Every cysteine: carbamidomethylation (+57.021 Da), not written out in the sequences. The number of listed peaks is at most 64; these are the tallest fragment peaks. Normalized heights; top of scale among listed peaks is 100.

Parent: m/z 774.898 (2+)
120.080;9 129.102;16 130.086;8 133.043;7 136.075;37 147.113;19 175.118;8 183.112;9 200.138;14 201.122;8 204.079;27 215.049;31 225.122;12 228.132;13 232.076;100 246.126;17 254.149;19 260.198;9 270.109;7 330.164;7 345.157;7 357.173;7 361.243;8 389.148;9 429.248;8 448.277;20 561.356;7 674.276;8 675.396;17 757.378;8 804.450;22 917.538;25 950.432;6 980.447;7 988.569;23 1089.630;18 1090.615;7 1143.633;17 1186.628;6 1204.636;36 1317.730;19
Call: ACIDTALENLSTLK
Probability: 0.99
Chemical formula: C65H113N17O24S
Share of listed intensity explained: 68%
Bond coverage: 12 of 13
Protein's organism: Rattus norvegicus
Precursor neutral mass: 1547.781 Da
Order not fixed by the main ion series: A1-C2
Ion assignments: 129.102 y1-H2O | 130.086 y1-NH3 | 133.043 imm. C(cam) | 147.113 y1 | 183.112 LS-H2O internal | 200.138 NL-CO internal | 201.122 LS internal | 204.079 a2 | 228.132 NL internal | 232.076 b2 | 260.198 y2 | 330.164 IDT internal | 345.157 b3 | 361.243 y3 | 389.148 CID internal | 448.277 y4 | 561.356 y5 | 675.396 y6 | 804.450 y7 | 917.538 y8 | 988.569 y9 | 1089.630 y10 | 1186.628 y11-H2O | 1204.636 y11 | 1317.730 y12

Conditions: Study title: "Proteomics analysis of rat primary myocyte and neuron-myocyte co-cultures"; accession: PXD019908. The biological source of the sample is Rattus norvegicus. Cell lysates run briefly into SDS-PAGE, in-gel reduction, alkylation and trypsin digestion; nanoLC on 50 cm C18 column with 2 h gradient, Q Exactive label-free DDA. Proteolysis: trypsin. Instrument = Q Exactive.